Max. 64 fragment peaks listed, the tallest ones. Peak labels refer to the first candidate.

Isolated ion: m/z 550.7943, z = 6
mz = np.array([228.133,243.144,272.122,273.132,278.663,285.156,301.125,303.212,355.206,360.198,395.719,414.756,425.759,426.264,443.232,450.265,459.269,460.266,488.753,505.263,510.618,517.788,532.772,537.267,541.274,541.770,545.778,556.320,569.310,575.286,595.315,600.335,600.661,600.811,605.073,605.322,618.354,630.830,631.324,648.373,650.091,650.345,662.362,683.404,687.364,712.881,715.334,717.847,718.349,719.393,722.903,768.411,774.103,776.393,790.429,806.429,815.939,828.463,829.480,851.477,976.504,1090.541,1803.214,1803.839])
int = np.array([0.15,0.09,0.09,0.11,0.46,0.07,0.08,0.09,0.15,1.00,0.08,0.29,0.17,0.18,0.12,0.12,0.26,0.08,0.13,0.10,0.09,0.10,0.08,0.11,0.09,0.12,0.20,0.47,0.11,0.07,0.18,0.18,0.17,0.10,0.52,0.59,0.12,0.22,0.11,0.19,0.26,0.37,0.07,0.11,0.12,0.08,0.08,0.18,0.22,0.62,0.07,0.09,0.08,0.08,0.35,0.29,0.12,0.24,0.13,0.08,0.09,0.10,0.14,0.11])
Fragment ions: y4 (360.198) | y5 +V (459.269) | y6 +P (556.320) | y6 2+ (278.663) | b11 2+ (648.373) | b13 3+ +PH (510.618) | b21 3+ (806.429) | y8-H2O (768.411) | int. VGGA (285.156)
Potential peptides:
  KPRS[Phospho]PPRALVLPHIASHHQVDPTEPVGGAR (low, 40%)
Precursor neutral mass: 3298.722 Da

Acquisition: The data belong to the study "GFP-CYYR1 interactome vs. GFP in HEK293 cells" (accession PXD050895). Sample: Homo sapiens. The study asks which proteins interact with the previously uncharacterised protein CYYR1. HEK293 cells were transfected with GFP-CYYR1 or GFP alone, and lysates were purified on GFP-Trap resin and compared by label-free quantitative proteomics, with five biological replicates per condition. The protease used was trypsin. Fragment spectra were generated by HCD and measured on Q Exactive HF-X.